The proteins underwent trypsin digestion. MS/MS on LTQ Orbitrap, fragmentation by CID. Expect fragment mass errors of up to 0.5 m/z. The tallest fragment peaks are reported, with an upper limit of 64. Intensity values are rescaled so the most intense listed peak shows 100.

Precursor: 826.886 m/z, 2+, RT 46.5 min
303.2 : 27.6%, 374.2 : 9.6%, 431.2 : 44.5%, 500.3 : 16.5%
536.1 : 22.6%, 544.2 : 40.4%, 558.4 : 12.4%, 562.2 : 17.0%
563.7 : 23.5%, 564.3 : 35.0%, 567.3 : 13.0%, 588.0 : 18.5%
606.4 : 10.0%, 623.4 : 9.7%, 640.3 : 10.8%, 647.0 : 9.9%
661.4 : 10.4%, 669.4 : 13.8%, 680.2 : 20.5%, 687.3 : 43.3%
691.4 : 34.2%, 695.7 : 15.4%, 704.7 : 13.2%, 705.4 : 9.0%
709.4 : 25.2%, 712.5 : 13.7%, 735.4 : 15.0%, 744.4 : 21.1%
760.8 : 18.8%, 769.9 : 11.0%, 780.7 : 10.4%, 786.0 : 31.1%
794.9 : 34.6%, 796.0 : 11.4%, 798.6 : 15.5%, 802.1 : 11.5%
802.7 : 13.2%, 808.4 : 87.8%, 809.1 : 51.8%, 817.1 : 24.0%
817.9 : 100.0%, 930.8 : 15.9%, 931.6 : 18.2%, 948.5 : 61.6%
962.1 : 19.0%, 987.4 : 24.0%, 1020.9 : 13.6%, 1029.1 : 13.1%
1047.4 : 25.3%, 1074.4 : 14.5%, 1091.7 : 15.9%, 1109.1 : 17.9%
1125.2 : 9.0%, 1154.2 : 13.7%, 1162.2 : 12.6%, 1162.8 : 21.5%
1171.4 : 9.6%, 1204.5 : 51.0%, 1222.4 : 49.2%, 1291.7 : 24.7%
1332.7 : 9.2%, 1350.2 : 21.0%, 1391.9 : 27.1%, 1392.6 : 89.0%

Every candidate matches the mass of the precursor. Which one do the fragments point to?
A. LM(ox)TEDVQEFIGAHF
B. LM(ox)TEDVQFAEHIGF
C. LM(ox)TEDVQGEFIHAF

Pick A, LM(ox)TEDVQEFIGAHF. A count of matched b and y ions gives 18 for A, 9 for B and 10 for C.

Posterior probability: 0.99
Fragment ions: 303.2 [y2], 374.2 [y3], 431.2 [y4], 544.2 [y5], 606.4 [b5], 687.3 [b6-H2O], 691.4 [y6], 705.4 [b6], 817.9 [precursor-H2O^2], 948.5 [y8], 1047.4 [y9], 1162.8 [y10], 1222.4 [b10], 1291.7 [y11], 1332.7 [b12-H2O], 1392.6 [y12]